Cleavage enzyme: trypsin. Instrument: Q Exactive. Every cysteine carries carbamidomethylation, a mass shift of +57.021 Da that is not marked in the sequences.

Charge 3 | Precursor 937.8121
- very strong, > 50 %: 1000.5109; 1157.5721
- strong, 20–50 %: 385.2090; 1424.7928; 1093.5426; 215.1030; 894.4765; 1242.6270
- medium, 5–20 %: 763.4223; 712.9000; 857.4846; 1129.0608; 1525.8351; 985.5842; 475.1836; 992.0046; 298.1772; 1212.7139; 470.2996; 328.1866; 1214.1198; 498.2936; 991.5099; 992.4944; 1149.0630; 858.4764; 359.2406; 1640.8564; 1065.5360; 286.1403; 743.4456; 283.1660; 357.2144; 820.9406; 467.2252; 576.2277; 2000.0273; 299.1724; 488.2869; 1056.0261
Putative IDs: {"DVIGLGAGEPDFDTPDNIKNAAIEAIR": "99%"}
Theoretical neutral mass: 2810.4087 Da; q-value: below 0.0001; Neutral mass: 2810.414 Da; Order not fixed by the main ion series: D1-V2, G8-E9, P10-D11, P15-D16, N17-I18, A21-I23, A25-R27
Matched peaks:
359.2406	y3
488.2869	y4
743.4456	y7
857.4846	y8
985.5842	y9
1212.7139	y11
1424.7928	y13
712.9000	y13^2
1525.8351	y14
763.4223	y14^2
1640.8564	y15
820.9406	y15^2
894.4765	y16^2
2000.0273	y18
1000.5109	y18^2
1093.5426	y20^2
1129.0608	y21^2
1157.5721	y22^2
1214.1198	y23^2
1242.6270	y24^2
215.1030	b2
328.1866	b3
385.2090	b4
498.2936	b5
991.5099	y18-H2O^2
992.0046	y18-NH3^2
1056.0261	y19-H2O^2
1149.0630	y22-NH3^2
357.2144	a4
470.2996	a5
299.1724	int(GLGA)
475.1836	int(PDFD)
576.2277	int(PDFDT)